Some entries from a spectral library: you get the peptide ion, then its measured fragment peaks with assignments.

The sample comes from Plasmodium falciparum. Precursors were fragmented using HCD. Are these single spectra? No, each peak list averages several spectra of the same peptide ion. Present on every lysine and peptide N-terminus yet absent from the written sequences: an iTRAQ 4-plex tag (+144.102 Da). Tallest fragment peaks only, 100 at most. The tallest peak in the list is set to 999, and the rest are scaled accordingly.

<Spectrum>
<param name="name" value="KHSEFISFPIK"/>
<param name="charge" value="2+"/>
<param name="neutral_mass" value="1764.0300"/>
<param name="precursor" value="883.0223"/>
<data>
  <p mz="110.072" intensity="36" ann="Imm-H"/>
  <p mz="127.087" intensity="12"/>
  <p mz="145.108" intensity="86" ann="tag ion"/>
  <p mz="145.113" intensity="14"/>
  <p mz="183.150" intensity="36"/>
  <p mz="225.099" intensity="25" ann="int HS"/>
  <p mz="228.182" intensity="38"/>
  <p mz="246.194" intensity="20"/>
  <p mz="289.211" intensity="29"/>
  <p mz="291.216" intensity="789" ann="y1"/>
  <p mz="314.203" intensity="16"/>
  <p mz="316.205" intensity="13"/>
  <p mz="330.183" intensity="12"/>
  <p mz="354.141" intensity="14" ann="int HSE"/>
  <p mz="357.251" intensity="15"/>
  <p mz="364.151" intensity="19" ann="int SEF"/>
  <p mz="385.725" intensity="43"/>
  <p mz="389.311" intensity="20" ann="a1"/>
  <p mz="404.301" intensity="109" ann="y2"/>
  <p mz="410.262" intensity="13"/>
  <p mz="414.285" intensity="40"/>
  <p mz="417.307" intensity="82" ann="b1"/>
  <p mz="445.262" intensity="30"/>
  <p mz="459.259" intensity="102" ann="b5^2"/>
  <p mz="483.344" intensity="19" ann="y3-H2O"/>
  <p mz="499.350" intensity="43"/>
  <p mz="501.214" intensity="27" ann="int HSEF"/>
  <p mz="501.353" intensity="999" ann="y3"/>
  <p mz="501.805" intensity="33"/>
  <p mz="515.802" intensity="51" ann="b6^2"/>
  <p mz="526.372" intensity="55" ann="a2"/>
  <p mz="549.311" intensity="12"/>
  <p mz="549.811" intensity="21"/>
  <p mz="550.313" intensity="196" ann="b7-H2O^2"/>
  <p mz="554.367" intensity="91" ann="b2"/>
  <p mz="559.318" intensity="62" ann="b7^2"/>
  <p mz="586.297" intensity="11"/>
  <p mz="609.848" intensity="27"/>
  <p mz="613.404" intensity="13" ann="a3"/>
  <p mz="614.294" intensity="25"/>
  <p mz="618.854" intensity="19"/>
  <p mz="623.389" intensity="38" ann="b3-H2O"/>
  <p mz="623.847" intensity="54" ann="b8-H2O^2"/>
  <p mz="626.342" intensity="13"/>
  <p mz="632.851" intensity="27" ann="b8^2"/>
  <p mz="641.400" intensity="42" ann="b3"/>
  <p mz="648.423" intensity="182" ann="y4"/>
  <p mz="683.316" intensity="25"/>
  <p mz="701.327" intensity="15"/>
  <p mz="717.446" intensity="20" ann="y5-H2O"/>
  <p mz="735.455" intensity="174" ann="y5"/>
  <p mz="742.448" intensity="44" ann="a4"/>
  <p mz="752.434" intensity="35" ann="b4-H2O"/>
  <p mz="769.446" intensity="19"/>
  <p mz="770.443" intensity="186" ann="b4"/>
  <p mz="773.408" intensity="24"/>
  <p mz="802.388" intensity="12"/>
  <p mz="810.973" intensity="25"/>
  <p mz="820.405" intensity="15"/>
  <p mz="822.467" intensity="56"/>
  <p mz="830.387" intensity="31"/>
  <p mz="848.399" intensity="27"/>
  <p mz="848.539" intensity="57" ann="y6"/>
  <p mz="873.523" intensity="22"/>
  <p mz="874.021" intensity="62" ann="prec-H2O^2"/>
  <p mz="886.494" intensity="34"/>
  <p mz="889.517" intensity="88" ann="a5"/>
  <p mz="915.506" intensity="21"/>
  <p mz="916.515" intensity="27"/>
  <p mz="917.512" intensity="223" ann="b5"/>
  <p mz="955.518" intensity="14"/>
  <p mz="973.527" intensity="16"/>
  <p mz="995.609" intensity="58" ann="y7"/>
  <p mz="1002.602" intensity="55" ann="a6"/>
  <p mz="1029.595" intensity="23"/>
  <p mz="1030.597" intensity="160" ann="b6"/>
  <p mz="1089.633" intensity="20" ann="a7"/>
  <p mz="1092.599" intensity="12"/>
  <p mz="1097.618" intensity="14"/>
  <p mz="1098.617" intensity="21"/>
  <p mz="1099.617" intensity="171" ann="b7-H2O"/>
  <p mz="1102.583" intensity="25"/>
  <p mz="1117.628" intensity="58" ann="b7"/>
  <p mz="1120.597" intensity="38"/>
  <p mz="1124.653" intensity="28" ann="y8"/>
  <p mz="1211.682" intensity="68" ann="y9"/>
  <p mz="1218.689" intensity="26"/>
  <p mz="1236.703" intensity="56" ann="a8"/>
  <p mz="1245.689" intensity="15"/>
  <p mz="1246.687" intensity="107" ann="b8-H2O"/>
  <p mz="1264.698" intensity="60" ann="b8"/>
  <p mz="1330.733" intensity="16" ann="y10-H2O"/>
  <p mz="1348.742" intensity="69" ann="y10"/>
  <p mz="1361.751" intensity="17" ann="b9"/>
  <p mz="1474.837" intensity="25" ann="b10"/>
  <p mz="1602.928" intensity="12"/>
  <p mz="1620.941" intensity="95"/>
</data>
</Spectrum>
Confidence: 99%

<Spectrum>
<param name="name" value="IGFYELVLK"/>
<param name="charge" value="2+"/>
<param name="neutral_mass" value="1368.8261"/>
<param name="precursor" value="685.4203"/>
<data>
  <p mz="110.071" intensity="76"/>
  <p mz="127.086" intensity="28"/>
  <p mz="129.102" intensity="56"/>
  <p mz="130.065" intensity="46"/>
  <p mz="136.070" intensity="15"/>
  <p mz="136.076" intensity="271" ann="Imm-Y"/>
  <p mz="141.065" intensity="31"/>
  <p mz="143.081" intensity="364"/>
  <p mz="143.118" intensity="70"/>
  <p mz="145.109" intensity="181" ann="tag ion"/>
  <p mz="147.044" intensity="26"/>
  <p mz="155.081" intensity="35"/>
  <p mz="159.091" intensity="27"/>
  <p mz="166.061" intensity="65"/>
  <p mz="171.113" intensity="97"/>
  <p mz="173.525" intensity="35"/>
  <p mz="175.119" intensity="25"/>
  <p mz="183.113" intensity="40"/>
  <p mz="197.128" intensity="40"/>
  <p mz="202.086" intensity="35"/>
  <p mz="212.103" intensity="25"/>
  <p mz="214.155" intensity="74"/>
  <p mz="215.139" intensity="34"/>
  <p mz="228.134" intensity="115"/>
  <p mz="228.182" intensity="52"/>
  <p mz="230.198" intensity="35" ann="a1"/>
  <p mz="239.176" intensity="24"/>
  <p mz="242.150" intensity="328"/>
  <p mz="246.193" intensity="78"/>
  <p mz="254.150" intensity="22"/>
  <p mz="258.194" intensity="42" ann="b1"/>
  <p mz="265.118" intensity="35" ann="int YE-CO"/>
  <p mz="274.189" intensity="50" ann="y1-NH3"/>
  <p mz="276.167" intensity="66"/>
  <p mz="283.143" intensity="47"/>
  <p mz="291.215" intensity="877" ann="y1"/>
  <p mz="293.112" intensity="124" ann="int YE"/>
  <p mz="313.187" intensity="157"/>
  <p mz="315.215" intensity="34" ann="b2"/>
  <p mz="348.236" intensity="55"/>
  <p mz="366.243" intensity="110"/>
  <p mz="368.161" intensity="25" ann="int GFY"/>
  <p mz="370.208" intensity="114"/>
  <p mz="381.237" intensity="67"/>
  <p mz="388.269" intensity="51"/>
  <p mz="390.283" intensity="80"/>
  <p mz="399.247" intensity="70"/>
  <p mz="402.247" intensity="28"/>
  <p mz="404.298" intensity="999" ann="y2"/>
  <p mz="406.198" intensity="28" ann="int YEL"/>
  <p mz="434.288" intensity="476" ann="a3"/>
  <p mz="442.253" intensity="181"/>
  <p mz="449.285" intensity="30"/>
  <p mz="452.275" intensity="74"/>
  <p mz="462.283" intensity="245" ann="b3"/>
  <p mz="470.284" intensity="121"/>
  <p mz="484.252" intensity="39"/>
  <p mz="485.319" intensity="26"/>
  <p mz="503.367" intensity="457" ann="y3"/>
  <p mz="504.293" intensity="55"/>
  <p mz="513.290" intensity="418"/>
  <p mz="518.344" intensity="36"/>
  <p mz="548.333" intensity="27"/>
  <p mz="573.395" intensity="25"/>
  <p mz="583.368" intensity="127"/>
  <p mz="597.352" intensity="185" ann="a4"/>
  <p mz="607.269" intensity="77"/>
  <p mz="610.285" intensity="29"/>
  <p mz="616.451" intensity="339" ann="y4"/>
  <p mz="618.358" intensity="34"/>
  <p mz="625.345" intensity="237" ann="b4"/>
  <p mz="626.374" intensity="352"/>
  <p mz="654.405" intensity="104"/>
  <p mz="667.363" intensity="51"/>
  <p mz="676.416" intensity="34" ann="prec-H2O^2"/>
  <p mz="697.412" intensity="122"/>
  <p mz="706.338" intensity="34"/>
  <p mz="725.393" intensity="57"/>
  <p mz="726.394" intensity="76" ann="a5"/>
  <p mz="727.483" intensity="58" ann="y5-H2O"/>
  <p mz="731.476" intensity="38"/>
  <p mz="745.494" intensity="155" ann="y5"/>
  <p mz="754.388" intensity="398" ann="b5"/>
  <p mz="768.448" intensity="95"/>
  <p mz="800.539" intensity="32"/>
  <p mz="811.454" intensity="154"/>
  <p mz="819.421" intensity="38"/>
  <p mz="839.482" intensity="160" ann="a6"/>
  <p mz="865.466" intensity="41"/>
  <p mz="867.473" intensity="228" ann="b6"/>
  <p mz="882.490" intensity="197"/>
  <p mz="908.558" intensity="152" ann="y6"/>
  <p mz="966.542" intensity="89" ann="b7"/>
  <p mz="1055.624" intensity="37" ann="y7"/>
  <p mz="1112.647" intensity="69" ann="y8"/>
  <p mz="1225.725" intensity="34"/>
</data>
</Spectrum>
Confidence: 99%

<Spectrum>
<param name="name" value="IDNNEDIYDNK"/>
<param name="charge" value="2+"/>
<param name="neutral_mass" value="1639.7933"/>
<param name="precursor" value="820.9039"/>
<data>
  <p mz="110.069" intensity="177"/>
  <p mz="127.084" intensity="42"/>
  <p mz="129.099" intensity="36"/>
  <p mz="133.040" intensity="93"/>
  <p mz="136.073" intensity="105" ann="Imm-Y"/>
  <p mz="145.106" intensity="972" ann="tag ion"/>
  <p mz="158.053" intensity="33"/>
  <p mz="163.115" intensity="23"/>
  <p mz="171.073" intensity="71"/>
  <p mz="173.052" intensity="27"/>
  <p mz="175.115" intensity="62"/>
  <p mz="181.057" intensity="21"/>
  <p mz="184.068" intensity="25"/>
  <p mz="199.067" intensity="25"/>
  <p mz="201.119" intensity="24"/>
  <p mz="212.062" intensity="35"/>
  <p mz="216.094" intensity="20" ann="int NE-CO"/>
  <p mz="226.077" intensity="46" ann="int NE-H2O"/>
  <p mz="226.114" intensity="42"/>
  <p mz="227.061" intensity="23" ann="int ED-H2O"/>
  <p mz="228.129" intensity="25"/>
  <p mz="228.178" intensity="196"/>
  <p mz="229.088" intensity="39" ann="int NN"/>
  <p mz="230.072" intensity="49" ann="int DN"/>
  <p mz="230.193" intensity="138" ann="a1"/>
  <p mz="244.087" intensity="58" ann="int NE"/>
  <p mz="245.072" intensity="27" ann="int ED"/>
  <p mz="246.188" intensity="32"/>
  <p mz="258.188" intensity="137" ann="b1"/>
  <p mz="262.080" intensity="36"/>
  <p mz="263.064" intensity="20"/>
  <p mz="275.214" intensity="30"/>
  <p mz="280.090" intensity="64"/>
  <p mz="285.636" intensity="24"/>
  <p mz="291.209" intensity="515" ann="y1"/>
  <p mz="299.634" intensity="30"/>
  <p mz="301.193" intensity="84"/>
  <p mz="359.112" intensity="35" ann="int NED"/>
  <p mz="370.214" intensity="24"/>
  <p mz="371.196" intensity="42"/>
  <p mz="374.172" intensity="29"/>
  <p mz="374.215" intensity="24"/>
  <p mz="378.241" intensity="21"/>
  <p mz="387.242" intensity="33" ann="y2-H2O"/>
  <p mz="388.224" intensity="235" ann="y2-NH3"/>
  <p mz="390.240" intensity="25"/>
  <p mz="402.239" intensity="37"/>
  <p mz="404.250" intensity="27"/>
  <p mz="405.250" intensity="999" ann="y2"/>
  <p mz="420.249" intensity="25"/>
  <p mz="456.127" intensity="22"/>
  <p mz="459.261" intensity="47" ann="a3"/>
  <p mz="473.155" intensity="45" ann="int DNNE"/>
  <p mz="483.307" intensity="26"/>
  <p mz="486.273" intensity="25"/>
  <p mz="487.255" intensity="135" ann="b3"/>
  <p mz="502.266" intensity="28" ann="y3-H2O"/>
  <p mz="503.249" intensity="34" ann="y3-NH3"/>
  <p mz="520.276" intensity="226" ann="y3"/>
  <p mz="556.277" intensity="26"/>
  <p mz="571.154" intensity="20"/>
  <p mz="573.302" intensity="42" ann="a4"/>
  <p mz="584.269" intensity="27" ann="b4-NH3"/>
  <p mz="584.350" intensity="29"/>
  <p mz="588.178" intensity="34"/>
  <p mz="598.263" intensity="35"/>
  <p mz="598.346" intensity="105"/>
  <p mz="601.297" intensity="157" ann="b4"/>
  <p mz="602.287" intensity="48"/>
  <p mz="607.352" intensity="33"/>
  <p mz="647.334" intensity="51"/>
  <p mz="665.328" intensity="31" ann="y4-H2O"/>
  <p mz="666.315" intensity="27" ann="y4-NH3"/>
  <p mz="683.338" intensity="264" ann="y4"/>
  <p mz="693.323" intensity="29"/>
  <p mz="696.323" intensity="30"/>
  <p mz="702.339" intensity="33" ann="a5"/>
  <p mz="710.903" intensity="32"/>
  <p mz="713.312" intensity="31" ann="b5-NH3"/>
  <p mz="730.338" intensity="117" ann="b5"/>
  <p mz="745.412" intensity="30"/>
  <p mz="776.919" intensity="26"/>
  <p mz="796.423" intensity="152" ann="y5"/>
  <p mz="811.889" intensity="26" ann="prec-H2O^2"/>
  <p mz="812.376" intensity="37" ann="prec-NH3^2"/>
  <p mz="825.427" intensity="35"/>
  <p mz="827.354" intensity="31" ann="b6-H2O"/>
  <p mz="828.339" intensity="120" ann="b6-NH3"/>
  <p mz="845.365" intensity="339" ann="b6"/>
  <p mz="859.936" intensity="27"/>
  <p mz="868.941" intensity="20"/>
  <p mz="911.450" intensity="77" ann="y6"/>
  <p mz="930.455" intensity="21" ann="a7"/>
  <p mz="958.447" intensity="65" ann="b7"/>
  <p mz="1022.477" intensity="25" ann="y7-H2O"/>
  <p mz="1040.490" intensity="36" ann="y7"/>
  <p mz="1251.549" intensity="21" ann="y9-NH3"/>
  <p mz="1268.573" intensity="26" ann="y9"/>
  <p mz="1383.603" intensity="36" ann="y10"/>
  <p mz="1496.682" intensity="25"/>
</data>
</Spectrum>
Confidence: 99%